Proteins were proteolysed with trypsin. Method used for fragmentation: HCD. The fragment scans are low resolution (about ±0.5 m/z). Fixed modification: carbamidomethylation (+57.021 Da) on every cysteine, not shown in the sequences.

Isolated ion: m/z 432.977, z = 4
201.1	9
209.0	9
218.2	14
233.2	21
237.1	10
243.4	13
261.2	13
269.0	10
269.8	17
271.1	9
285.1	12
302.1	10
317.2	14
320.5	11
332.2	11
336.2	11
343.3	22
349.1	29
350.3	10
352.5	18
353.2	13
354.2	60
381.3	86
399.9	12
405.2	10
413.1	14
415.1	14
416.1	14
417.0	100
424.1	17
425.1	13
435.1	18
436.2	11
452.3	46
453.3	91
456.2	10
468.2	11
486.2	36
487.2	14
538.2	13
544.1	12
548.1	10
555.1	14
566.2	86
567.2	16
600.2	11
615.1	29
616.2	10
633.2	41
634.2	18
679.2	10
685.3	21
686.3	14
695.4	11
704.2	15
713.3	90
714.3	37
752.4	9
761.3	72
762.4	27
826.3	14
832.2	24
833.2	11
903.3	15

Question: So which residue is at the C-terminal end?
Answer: That is lysine (K).

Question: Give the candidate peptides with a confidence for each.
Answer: TDHVLFIAAGAFHMAK [confident]

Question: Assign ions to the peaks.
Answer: 218.2 is y2, 349.1 is y3, 354.2 is b3, 381.3 is y7^2, 417.0 is y8^2, 452.3 is y9^2, 453.3 is b4, 468.2 is y4-18, 486.2 is y4, 487.2 is y4+i, 566.2 is b5, 567.2 is b5+i, 633.2 is y5, 634.2 is y5+i, 704.2 is y6, 713.3 is b6, 714.3 is b6+i, 761.3 is y7, 762.4 is y7+i, 826.3 is b7, 832.2 is y8, 833.2 is y8+i, 903.3 is y9

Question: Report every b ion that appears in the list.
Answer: b3, b4, b5, b6 and b7.

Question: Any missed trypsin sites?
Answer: None were missed.

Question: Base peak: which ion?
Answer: m/z 417.0 is identified as y8^2, representing the last 8 residues (AGAFHMAK), charge 2+.